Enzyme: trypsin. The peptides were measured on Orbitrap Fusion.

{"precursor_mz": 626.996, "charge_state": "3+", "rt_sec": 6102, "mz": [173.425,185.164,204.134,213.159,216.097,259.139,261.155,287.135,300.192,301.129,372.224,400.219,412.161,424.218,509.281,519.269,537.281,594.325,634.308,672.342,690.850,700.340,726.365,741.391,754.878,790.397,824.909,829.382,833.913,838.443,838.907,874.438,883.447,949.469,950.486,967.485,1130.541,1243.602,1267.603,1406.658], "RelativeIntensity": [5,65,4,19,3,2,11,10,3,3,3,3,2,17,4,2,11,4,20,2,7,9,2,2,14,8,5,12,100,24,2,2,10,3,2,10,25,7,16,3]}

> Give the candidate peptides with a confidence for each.
LVSAGAIHYEPFGIYGGK
ID confidence: 99%
Alternative assignments: none

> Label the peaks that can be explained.
204.134 [y2 +GK], 261.155 [y3 +G], 424.218 [y4 +Y], 594.325 [y6 +GI], 741.391 [y7 +F], 838.443 [y8 +P], 967.485 [y9 +E], 1130.541 [y10 +Y], 1267.603 [y11 +H], 634.308 [y11++], 690.850 [y12++ +I], 726.365 [y13++ +A], 754.878 [y14++ +G], 790.397 [y15++ +A], 833.913 [y16++ +S], 883.447 [y17++ +V], 213.159 [b2 +LV], 300.192 [b3 +S], 949.469 [y9-H2O], 824.909 [y16-H2O++], 874.438 [y17-H2O++], 185.164 [a2], 216.097 [SAG internal], 287.135 [SAGA internal], 301.129 [HY internal]

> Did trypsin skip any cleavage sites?
None were missed.

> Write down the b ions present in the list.
b2 and b3.

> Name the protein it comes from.
MetQ/NlpA family ABC transporter substrate-binding protein (WMQ36_22105, A0ABV1DBB4, Enterocloster hominis), residues 140 to 157.